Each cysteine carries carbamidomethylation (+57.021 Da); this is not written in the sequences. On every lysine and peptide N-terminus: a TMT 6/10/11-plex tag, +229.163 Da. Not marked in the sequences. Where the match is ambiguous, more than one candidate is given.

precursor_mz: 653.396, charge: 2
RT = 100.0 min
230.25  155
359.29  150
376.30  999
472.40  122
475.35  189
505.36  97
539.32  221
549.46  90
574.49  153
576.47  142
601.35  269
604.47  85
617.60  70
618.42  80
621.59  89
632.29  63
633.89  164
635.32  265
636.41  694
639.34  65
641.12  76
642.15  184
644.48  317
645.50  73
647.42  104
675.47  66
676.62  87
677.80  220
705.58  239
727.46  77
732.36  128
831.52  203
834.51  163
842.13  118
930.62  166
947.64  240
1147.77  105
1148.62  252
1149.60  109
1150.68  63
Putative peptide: ELEMVVK [0.99]
Mods: only the fixed ones; Calculated mass: 1304.7780 Da; Bonds covered: 6 of 6; From protein: Ephexin-1 (NGEF, Q8N5V2); Neutral mass: 1304.777 Da; Order taken from the database: none
Marked peaks: b1+ = 359.29, y1+ = 376.30, b2+ = 472.40, y2+ = 475.35, y3+ = 574.49, b3+ = 601.35, p-H2O++ = 644.48, y4+ = 705.58, b4+ = 732.36, b5+ = 831.52, y5+ = 834.51, b6+ = 930.62, y6+ = 947.64

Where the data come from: Taxon: Homo sapiens. The digesting enzyme was trypsin. Spectra were acquired by CID fragmentation; the instrument was Orbitrap Fusion Lumos. Low-resolution MS/MS; allow 0.5 m/z on fragment masses.